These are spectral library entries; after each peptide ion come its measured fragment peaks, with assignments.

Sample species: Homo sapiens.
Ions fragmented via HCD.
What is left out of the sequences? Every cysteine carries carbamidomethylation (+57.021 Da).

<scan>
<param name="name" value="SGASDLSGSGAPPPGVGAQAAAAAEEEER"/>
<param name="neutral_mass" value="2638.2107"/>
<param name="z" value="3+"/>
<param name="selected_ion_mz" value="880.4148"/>
<masses>129.066 143.082 155.082 175.120 195.114 200.104 226.120 252.135 271.140 304.164 311.171 323.209 328.161 349.190 351.203 382.135 400.149 406.213 408.227 418.158 420.263 433.207 448.258 505.280 513.233 531.246 544.238 548.322 562.250 576.317 593.342 600.267 607.319 639.280 657.285 673.279 678.356 691.294 704.377 728.323 744.323 762.331 775.413 778.372 801.342 815.367 826.901 833.368 836.361 846.452 854.370 872.379 875.427 890.390 904.405 917.489 975.443 1046.479 1157.510 1174.538 1246.608 1302.599 1303.576 1556.761</masses>
<heights>8 5 14 30 4 13 4 10 5 45 4 15 5 20 9 5 17 4 7 9 20 21 33 19 13 11 5 5 42 18 9 5 9 5 8 12 8 45 54 4 10 100 43 13 12 10 32 96 11 21 22 55 36 42 82 9 79 51 8 20 4 11 6 4</heights>
<assignment>"GA internal" "AA internal" "PG internal" "y1" "PP internal" "AQ internal" "GAP internal" "PPG internal" "AQA internal" "y2" "PGVG internal" "" "GAQA internal" "PPPG internal" "PPGV internal" "" "b5-H2O" "" "PPGVG internal" "b5" "" "y3" "PPPGV internal" "PPPGVG internal" "b6-H2O" "b6" "y4-H2O" "" "y4" "" "" "b7-H2O" "" "" "b8-H2O" "y5-H2O" "" "y5" "" "" "b9-H2O" "b9" "" "y16++" "b10-H2O" "" "y17++" "y7" "" "" "" "b11-H2O" "y18++" "b11" "y8" "" "y9" "y10" "y11-NH3" "y11" "" "y13" "" ""</assignment>
</scan>
Confidence: 0.99